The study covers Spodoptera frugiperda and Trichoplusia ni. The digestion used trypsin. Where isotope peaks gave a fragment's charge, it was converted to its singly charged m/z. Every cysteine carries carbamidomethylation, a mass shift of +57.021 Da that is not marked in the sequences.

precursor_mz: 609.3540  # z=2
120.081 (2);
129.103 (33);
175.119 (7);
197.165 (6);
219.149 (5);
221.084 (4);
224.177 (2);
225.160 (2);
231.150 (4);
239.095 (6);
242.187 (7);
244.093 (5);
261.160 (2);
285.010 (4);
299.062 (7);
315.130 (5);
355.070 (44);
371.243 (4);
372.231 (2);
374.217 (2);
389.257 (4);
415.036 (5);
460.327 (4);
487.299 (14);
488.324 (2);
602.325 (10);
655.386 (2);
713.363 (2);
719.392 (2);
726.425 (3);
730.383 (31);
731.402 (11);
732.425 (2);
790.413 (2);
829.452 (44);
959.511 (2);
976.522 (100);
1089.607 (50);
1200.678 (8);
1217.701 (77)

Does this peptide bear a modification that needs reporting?
No, none to report.

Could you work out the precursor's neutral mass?
The m/z less the proton mass (1.00728), all multiplied by 2, is 1216.693 Da.

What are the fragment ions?
120.081 (immonium F); 175.119 (y1); 224.177 (b2-H2O); 225.160 (b2-NH3); 242.187 (b2); 244.093 (int. QD); 261.160 (int. LF); 371.243 (b3-H2O); 372.231 (b3-NH3); 374.217 (y3); 389.257 (b3); 460.327 (a4); 487.299 (y4); 488.324 (b4); 602.325 (y5); 713.363 (y6-NH3); 730.383 (y6); 731.402 (b6); 829.452 (y7); 976.522 (y8); 1089.607 (y9); 1217.701 (p)

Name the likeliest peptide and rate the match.
- KLFVQDLQAR [99%]

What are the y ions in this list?
y1, y3, y4, y5, y6, y7, y8 and y9.

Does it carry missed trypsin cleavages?
1, after K1.

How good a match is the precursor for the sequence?
That is an error of +0.5 ppm, since the calculated m/z is 609.3537.